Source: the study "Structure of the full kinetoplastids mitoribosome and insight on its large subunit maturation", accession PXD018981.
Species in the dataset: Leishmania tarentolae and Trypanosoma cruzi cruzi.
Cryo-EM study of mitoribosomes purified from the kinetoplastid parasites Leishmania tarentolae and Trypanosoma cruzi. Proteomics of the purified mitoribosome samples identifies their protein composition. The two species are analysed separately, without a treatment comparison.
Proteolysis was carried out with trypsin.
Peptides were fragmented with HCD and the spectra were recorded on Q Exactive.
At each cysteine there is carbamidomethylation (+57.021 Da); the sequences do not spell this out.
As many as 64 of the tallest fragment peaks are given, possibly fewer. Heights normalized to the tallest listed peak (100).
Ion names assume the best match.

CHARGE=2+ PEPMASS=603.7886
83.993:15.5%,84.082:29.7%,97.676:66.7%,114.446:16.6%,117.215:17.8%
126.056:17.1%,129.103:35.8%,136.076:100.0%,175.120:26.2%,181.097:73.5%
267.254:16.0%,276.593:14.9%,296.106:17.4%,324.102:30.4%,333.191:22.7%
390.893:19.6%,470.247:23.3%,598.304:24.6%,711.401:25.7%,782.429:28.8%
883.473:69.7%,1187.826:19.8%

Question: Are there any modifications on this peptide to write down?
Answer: Negative.

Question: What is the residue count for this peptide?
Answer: Number of residues: 10.

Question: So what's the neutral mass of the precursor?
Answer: The value is 1205.563 Da, the product of (m/z − 1.00728) and 2.

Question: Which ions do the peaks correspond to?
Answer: 175.120 = y1 +R | 333.191 = y3 +AS | 470.247 = y4 +H | 598.304 = y5 +Q | 711.401 = y6 +L | 782.429 = y7 +A | 883.473 = y8 +T | 324.102 = b2 +YC | 296.106 = a2 | 136.076 = Y immonium

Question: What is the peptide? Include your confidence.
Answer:
1) YCTALQHASR	99%

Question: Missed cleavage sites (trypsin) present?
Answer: No site was missed.